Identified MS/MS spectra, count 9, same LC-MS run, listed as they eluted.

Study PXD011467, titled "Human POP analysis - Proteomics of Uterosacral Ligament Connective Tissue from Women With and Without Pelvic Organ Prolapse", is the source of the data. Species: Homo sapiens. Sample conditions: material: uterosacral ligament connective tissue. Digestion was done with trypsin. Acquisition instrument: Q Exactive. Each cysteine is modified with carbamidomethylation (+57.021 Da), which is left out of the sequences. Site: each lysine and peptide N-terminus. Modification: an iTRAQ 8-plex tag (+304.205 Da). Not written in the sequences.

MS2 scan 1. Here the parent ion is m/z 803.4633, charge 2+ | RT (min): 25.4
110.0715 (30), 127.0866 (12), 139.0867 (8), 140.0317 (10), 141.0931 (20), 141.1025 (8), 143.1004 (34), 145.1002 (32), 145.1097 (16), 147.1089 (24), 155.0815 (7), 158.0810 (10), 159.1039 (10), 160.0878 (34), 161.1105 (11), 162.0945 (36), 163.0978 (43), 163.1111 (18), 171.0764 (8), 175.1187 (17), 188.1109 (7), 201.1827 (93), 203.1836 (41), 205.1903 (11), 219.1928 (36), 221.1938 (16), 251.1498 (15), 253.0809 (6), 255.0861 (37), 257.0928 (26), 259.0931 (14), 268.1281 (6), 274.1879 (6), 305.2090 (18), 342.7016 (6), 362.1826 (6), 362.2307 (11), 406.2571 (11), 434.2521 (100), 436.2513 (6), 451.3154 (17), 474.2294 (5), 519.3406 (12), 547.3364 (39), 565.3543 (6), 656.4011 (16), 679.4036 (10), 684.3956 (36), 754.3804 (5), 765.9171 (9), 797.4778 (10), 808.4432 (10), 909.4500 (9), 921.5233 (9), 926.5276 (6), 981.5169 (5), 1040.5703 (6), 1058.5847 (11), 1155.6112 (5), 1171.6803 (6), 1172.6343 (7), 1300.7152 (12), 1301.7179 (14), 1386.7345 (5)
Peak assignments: 451.32 y_1, 565.35 y_2, 679.40 y_3, 808.44 y_4, 921.52 y_5, 1058.58 y_6, 1171.68 y_7, 434.25 b_1, 547.34 b_2, 684.40 b_3, 797.48 b_4, 926.53 b_5, 1040.57 b_6, 406.26 a_1, 519.34 a_2, 656.40 a_3, 110.07 imm(H), 305.21 cleaved tag
Candidates: {"EIHLENNK picked at isotope +1": "very high, 99%"}

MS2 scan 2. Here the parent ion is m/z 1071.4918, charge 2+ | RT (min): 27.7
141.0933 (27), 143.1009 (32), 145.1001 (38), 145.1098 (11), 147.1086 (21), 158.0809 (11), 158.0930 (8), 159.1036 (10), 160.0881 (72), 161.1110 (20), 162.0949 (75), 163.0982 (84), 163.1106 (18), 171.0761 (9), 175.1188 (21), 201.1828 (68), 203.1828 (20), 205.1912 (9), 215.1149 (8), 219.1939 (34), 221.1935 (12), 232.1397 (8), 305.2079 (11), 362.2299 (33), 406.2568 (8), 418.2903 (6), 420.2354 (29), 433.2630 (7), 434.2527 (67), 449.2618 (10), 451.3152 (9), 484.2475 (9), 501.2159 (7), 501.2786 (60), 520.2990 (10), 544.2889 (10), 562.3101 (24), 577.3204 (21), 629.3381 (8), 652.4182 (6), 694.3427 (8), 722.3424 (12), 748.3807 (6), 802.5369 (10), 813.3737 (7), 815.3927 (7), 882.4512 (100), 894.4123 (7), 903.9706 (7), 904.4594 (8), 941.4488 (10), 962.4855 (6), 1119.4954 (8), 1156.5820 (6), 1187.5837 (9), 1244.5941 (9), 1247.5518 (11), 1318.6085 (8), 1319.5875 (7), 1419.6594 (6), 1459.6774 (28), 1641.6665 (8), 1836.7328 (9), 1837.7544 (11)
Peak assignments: 175.12 y_1, 232.14 y_2, 501.28 y_5, 629.34 y_6, 1119.50 y_10, 1247.55 y_12, 1318.61 y_13, 1419.66 y_14, 434.25 b_1, 562.31 b_2, 722.34 b_3, 894.41 b_5, 158.09 y_1-NH3, 215.11 y_2-NH3, 484.25 y_5-NH3, 406.26 a_1, 694.34 a_3
Candidates: {"EQCTAGAGCCLQPATGR picked at isotope +1": "very high, 99%"}

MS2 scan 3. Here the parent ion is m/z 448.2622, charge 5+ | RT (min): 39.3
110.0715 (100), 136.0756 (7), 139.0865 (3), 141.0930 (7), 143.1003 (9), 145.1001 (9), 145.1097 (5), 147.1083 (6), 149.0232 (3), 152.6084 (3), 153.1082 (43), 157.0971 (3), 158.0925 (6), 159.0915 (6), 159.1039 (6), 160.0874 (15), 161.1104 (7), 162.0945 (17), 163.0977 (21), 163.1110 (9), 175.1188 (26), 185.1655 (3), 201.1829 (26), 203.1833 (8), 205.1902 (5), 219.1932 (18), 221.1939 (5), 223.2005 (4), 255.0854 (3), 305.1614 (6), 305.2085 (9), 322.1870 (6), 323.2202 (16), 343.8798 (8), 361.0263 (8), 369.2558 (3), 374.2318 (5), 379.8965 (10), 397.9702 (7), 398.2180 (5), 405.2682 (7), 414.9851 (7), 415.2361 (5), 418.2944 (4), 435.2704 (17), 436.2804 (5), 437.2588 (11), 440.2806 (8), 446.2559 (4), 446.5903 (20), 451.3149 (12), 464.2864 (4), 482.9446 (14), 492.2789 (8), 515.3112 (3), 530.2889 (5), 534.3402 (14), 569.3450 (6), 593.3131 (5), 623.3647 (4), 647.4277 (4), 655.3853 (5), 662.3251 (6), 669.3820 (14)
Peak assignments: 175.12 y_1, 322.19 y_2, 435.27 y_3, 534.34 y_4, 647.43 y_5, 369.26 b_1++, 569.35 b_4++, 379.90 b_4+++, 669.38 b_6++, 446.59 b_6+++, 492.28 b_7+++, 530.29 b_8+++, 158.09 y_1-NH3, 305.16 y_2-NH3, 110.07 imm(H)
Candidates: {"KREDAEHNLVLFR picked at isotope +2": "very high, 98%"}

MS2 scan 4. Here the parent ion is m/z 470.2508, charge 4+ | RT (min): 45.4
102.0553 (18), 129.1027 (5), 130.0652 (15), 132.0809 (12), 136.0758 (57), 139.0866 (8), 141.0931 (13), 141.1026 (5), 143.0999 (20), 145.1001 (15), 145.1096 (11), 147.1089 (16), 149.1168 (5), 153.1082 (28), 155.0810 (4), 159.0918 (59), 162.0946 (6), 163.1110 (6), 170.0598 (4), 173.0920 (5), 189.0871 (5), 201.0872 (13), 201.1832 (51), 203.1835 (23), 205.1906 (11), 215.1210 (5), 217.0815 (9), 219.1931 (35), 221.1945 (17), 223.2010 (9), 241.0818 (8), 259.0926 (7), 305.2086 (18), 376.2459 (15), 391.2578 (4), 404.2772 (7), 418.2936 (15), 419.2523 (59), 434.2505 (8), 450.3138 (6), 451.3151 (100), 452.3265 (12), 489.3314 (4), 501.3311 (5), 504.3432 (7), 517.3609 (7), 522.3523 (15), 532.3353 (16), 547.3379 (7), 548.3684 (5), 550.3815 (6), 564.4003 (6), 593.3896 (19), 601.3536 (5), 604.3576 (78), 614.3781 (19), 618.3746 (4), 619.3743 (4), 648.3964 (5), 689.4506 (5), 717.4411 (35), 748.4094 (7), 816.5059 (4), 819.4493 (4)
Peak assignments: 451.32 y_1, 614.38 y_2, 419.25 b_1, 532.34 b_2, 748.41 b_4, 819.45 b_5, 601.35 b_3-H2O, 391.26 a_1, 504.34 a_2, 102.06 imm(E), 136.08 imm(Y), 159.09 imm(W), 305.21 cleaved tag
Candidates: {"NISEAEEWYK picked at isotope +1": "very high, 99%"}

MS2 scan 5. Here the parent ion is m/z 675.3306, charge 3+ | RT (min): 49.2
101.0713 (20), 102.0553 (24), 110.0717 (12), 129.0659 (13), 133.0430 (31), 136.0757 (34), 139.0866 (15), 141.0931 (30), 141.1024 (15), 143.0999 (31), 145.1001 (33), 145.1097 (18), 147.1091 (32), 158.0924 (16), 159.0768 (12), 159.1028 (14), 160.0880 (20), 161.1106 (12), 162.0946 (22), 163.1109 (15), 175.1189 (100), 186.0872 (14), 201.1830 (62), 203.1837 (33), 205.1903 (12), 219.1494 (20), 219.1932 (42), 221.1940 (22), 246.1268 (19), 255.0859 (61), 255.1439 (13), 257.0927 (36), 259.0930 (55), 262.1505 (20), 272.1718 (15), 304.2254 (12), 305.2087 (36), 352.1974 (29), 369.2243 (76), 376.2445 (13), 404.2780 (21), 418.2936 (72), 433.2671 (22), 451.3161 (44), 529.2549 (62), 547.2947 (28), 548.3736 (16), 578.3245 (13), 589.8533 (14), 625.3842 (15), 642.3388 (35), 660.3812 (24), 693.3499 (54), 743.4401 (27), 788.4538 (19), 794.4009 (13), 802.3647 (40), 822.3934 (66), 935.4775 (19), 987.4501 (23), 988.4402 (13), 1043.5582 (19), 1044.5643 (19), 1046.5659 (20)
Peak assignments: 175.12 y_1, 272.17 y_2, 369.22 y_3, 529.25 y_4, 642.34 y_5, 802.36 y_6, 987.45 y_8, 418.29 b_1, 578.32 b_2, 693.35 b_3, 822.39 b_4, 935.48 b_5, 158.09 y_1-NH3, 255.14 y_2-NH3, 352.20 y_3-NH3, 794.40 a_4, 101.07 imm(Q), 102.06 imm(E), 133.04 imm(C(cam))
Candidates: {"LCDELTGQCICPPR picked at isotope +1": "very high, 99%"}

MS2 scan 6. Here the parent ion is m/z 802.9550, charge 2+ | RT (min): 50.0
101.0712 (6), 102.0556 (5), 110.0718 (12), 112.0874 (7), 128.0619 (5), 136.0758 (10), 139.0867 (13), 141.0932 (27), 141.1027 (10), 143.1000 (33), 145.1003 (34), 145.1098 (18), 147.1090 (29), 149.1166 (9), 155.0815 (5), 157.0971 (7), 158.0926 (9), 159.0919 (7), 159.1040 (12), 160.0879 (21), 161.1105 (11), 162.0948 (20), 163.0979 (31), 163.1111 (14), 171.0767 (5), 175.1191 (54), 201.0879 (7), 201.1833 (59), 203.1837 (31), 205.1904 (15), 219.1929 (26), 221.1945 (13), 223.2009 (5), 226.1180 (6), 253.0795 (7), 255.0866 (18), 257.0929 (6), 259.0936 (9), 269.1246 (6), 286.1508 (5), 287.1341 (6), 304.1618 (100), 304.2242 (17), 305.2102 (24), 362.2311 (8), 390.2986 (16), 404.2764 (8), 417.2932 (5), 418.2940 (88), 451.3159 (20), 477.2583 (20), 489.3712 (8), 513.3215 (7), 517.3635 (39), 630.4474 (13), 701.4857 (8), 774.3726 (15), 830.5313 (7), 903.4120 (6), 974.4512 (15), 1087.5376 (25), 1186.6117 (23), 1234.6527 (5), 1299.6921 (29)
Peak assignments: 175.12 y_1, 304.16 y_2, 774.37 y_7, 903.41 y_8, 974.45 y_9, 1087.54 y_10, 1186.61 y_11, 418.29 b_1, 517.36 b_2, 630.45 b_3, 701.49 b_4, 830.53 b_5, 158.09 y_1-NH3, 286.15 y_2-H2O, 287.13 y_2-NH3, 390.30 a_1, 489.37 a_2, 101.07 imm(Q), 102.06 imm(E), 112.09 imm(R-NH3), 305.21 cleaved tag
Candidates: {"LVLAEAQVGDER picked at isotope +1": "very high, 99%"}

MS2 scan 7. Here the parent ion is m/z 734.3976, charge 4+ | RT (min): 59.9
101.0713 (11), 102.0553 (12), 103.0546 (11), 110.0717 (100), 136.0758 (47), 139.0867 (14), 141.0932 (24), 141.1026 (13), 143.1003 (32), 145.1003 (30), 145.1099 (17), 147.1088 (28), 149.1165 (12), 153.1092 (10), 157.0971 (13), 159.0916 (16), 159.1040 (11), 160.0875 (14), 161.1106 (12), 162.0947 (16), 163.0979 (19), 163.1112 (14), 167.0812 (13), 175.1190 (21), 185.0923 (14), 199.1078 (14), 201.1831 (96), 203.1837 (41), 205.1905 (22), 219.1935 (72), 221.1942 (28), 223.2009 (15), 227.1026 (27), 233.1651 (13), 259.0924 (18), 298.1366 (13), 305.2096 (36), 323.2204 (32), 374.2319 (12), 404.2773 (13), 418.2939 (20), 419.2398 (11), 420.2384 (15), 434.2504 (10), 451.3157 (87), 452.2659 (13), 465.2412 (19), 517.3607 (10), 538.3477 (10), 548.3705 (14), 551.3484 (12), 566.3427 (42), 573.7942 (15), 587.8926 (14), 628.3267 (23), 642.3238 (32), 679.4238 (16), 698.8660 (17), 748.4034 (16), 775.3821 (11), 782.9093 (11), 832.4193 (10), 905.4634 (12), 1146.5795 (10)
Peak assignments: 451.32 y_1, 566.34 y_2, 679.42 y_3, 551.35 b_2, 1146.58 b_7, 573.79 b_7++, 642.32 b_8++, 698.87 b_9++, 748.40 b_10++, 782.91 b_11-H2O++, 298.14 internal PEA, 101.07 imm(Q), 102.06 imm(E), 110.07 imm(H), 305.21 cleaved tag
Candidates: {"FVHSENQHLVSPEALDFLDK picked at isotope +1": "high, 90%"}

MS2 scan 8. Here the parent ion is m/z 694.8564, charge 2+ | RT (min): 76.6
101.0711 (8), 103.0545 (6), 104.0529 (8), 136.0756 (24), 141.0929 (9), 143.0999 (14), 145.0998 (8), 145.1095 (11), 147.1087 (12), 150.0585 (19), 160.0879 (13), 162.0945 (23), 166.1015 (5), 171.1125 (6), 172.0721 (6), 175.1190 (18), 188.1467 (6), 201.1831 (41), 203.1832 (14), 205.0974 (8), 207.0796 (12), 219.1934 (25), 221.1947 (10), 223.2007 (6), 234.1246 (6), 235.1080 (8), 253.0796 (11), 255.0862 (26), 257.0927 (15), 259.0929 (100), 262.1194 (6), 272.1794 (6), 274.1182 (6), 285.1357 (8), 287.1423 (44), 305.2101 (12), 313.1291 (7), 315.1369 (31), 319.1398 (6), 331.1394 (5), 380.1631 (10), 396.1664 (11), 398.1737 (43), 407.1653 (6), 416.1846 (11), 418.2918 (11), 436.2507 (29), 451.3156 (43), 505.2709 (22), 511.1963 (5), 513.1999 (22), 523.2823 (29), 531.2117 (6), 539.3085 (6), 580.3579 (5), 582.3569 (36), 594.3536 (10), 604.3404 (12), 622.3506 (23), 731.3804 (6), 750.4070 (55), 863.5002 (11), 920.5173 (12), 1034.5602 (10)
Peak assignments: 150.06 y_1, 207.08 y_2, 436.25 b_1, 523.28 b_2, 622.35 b_3, 750.41 b_4, 863.50 b_5, 920.52 b_6, 1034.56 b_7, 505.27 b_2-H2O, 604.34 b_3-H2O, 594.35 a_3, 319.14 internal GNF, 101.07 imm(Q), 104.05 imm(M), 305.21 cleaved tag
Candidates: {"MSVQLGNFGM picked at isotope +1": "very high, 99%"}

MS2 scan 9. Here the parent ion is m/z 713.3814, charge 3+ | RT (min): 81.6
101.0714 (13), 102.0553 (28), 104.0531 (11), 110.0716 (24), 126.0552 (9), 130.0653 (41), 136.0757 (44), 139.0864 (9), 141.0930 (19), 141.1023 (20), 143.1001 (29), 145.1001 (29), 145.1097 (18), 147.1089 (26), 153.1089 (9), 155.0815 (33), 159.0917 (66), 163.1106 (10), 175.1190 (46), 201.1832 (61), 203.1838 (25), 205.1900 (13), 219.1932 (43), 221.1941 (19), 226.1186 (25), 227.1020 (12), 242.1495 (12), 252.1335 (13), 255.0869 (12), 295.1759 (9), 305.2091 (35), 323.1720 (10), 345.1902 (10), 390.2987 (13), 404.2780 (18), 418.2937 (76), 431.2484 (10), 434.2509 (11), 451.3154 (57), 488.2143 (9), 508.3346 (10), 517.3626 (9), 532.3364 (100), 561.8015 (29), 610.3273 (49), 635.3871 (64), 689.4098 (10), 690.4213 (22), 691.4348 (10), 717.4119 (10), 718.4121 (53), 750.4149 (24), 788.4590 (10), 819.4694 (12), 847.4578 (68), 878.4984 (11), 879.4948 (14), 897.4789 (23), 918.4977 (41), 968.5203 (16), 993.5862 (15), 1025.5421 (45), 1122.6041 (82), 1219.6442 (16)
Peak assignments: 175.12 y_1, 635.39 y_5, 750.41 y_6, 897.48 y_7, 968.52 y_8, 1025.54 y_9, 1122.60 y_10, 561.80 y_10++, 1219.64 y_11, 610.33 y_11++, 418.29 b_1, 532.34 b_2, 718.41 b_3, 847.46 b_4, 918.50 b_5, 390.30 a_1, 690.42 a_3, 819.47 a_4, 155.08 internal PG, 226.12 internal PGA, 252.13 internal PPG, 323.17 internal APPG, 488.21 internal PGAFD, 102.06 imm(E), 159.09 imm(W)
Candidates: {"LNWEAPPGAFDSFLLR picked at isotope +1": "very high, 99%"}